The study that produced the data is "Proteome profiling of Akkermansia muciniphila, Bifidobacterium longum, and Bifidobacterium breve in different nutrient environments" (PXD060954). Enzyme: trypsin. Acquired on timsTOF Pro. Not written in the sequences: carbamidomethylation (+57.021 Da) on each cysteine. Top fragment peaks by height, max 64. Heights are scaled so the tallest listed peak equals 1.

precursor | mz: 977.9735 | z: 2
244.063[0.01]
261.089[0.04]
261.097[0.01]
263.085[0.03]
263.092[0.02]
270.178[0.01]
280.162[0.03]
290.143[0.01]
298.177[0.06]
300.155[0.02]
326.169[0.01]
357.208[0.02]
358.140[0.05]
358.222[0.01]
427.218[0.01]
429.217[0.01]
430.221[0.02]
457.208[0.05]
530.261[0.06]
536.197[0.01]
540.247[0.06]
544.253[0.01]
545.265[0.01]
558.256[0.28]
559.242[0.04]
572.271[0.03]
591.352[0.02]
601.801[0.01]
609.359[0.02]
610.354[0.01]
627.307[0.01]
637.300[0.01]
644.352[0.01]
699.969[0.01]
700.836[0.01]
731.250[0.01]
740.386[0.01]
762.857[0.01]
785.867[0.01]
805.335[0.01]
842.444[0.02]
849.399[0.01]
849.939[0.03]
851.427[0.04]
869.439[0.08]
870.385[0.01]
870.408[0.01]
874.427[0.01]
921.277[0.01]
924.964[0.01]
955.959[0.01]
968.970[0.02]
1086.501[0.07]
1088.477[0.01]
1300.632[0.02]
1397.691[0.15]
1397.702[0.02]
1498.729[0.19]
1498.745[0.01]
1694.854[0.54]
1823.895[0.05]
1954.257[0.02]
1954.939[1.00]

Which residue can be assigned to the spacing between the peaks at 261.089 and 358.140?
Difference 97.051, in line with proline (P) (residue mass 97.053).

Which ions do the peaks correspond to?
290.143 [y2 +DR], 874.427 [y8], 1086.501 [y10 +PD], 1300.632 [y12 +TL], 1397.691 [y13 +P], 1498.745 [y14 +T], 1694.854 [y16 +PV], 1823.895 [y17 +E], 261.089 [b2 +ME], 358.140 [b3 +P], 457.208 [b4 +V], 558.256 [b5 +T], 869.439 [b8 +PTL], 540.247 [b5-H2O], 637.300 [b6-H2O], 851.427 [b8-H2O], 429.217 [a4], 530.261 [a5], 968.970 [p-H2O 2+], 1954.939 [p], 280.162 [int(PVT-H2O)], 298.177 [int(PVT)], 300.155 [int(TPT)], 326.169 [int(EPV)], 427.218 [int(EPVT)], 609.359 [int(PVTPTL)]

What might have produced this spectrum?
MEPVTPTLPDDDVAAIDR (high)

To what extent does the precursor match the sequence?
Computed m/z 977.9750, giving -1.5 ppm error.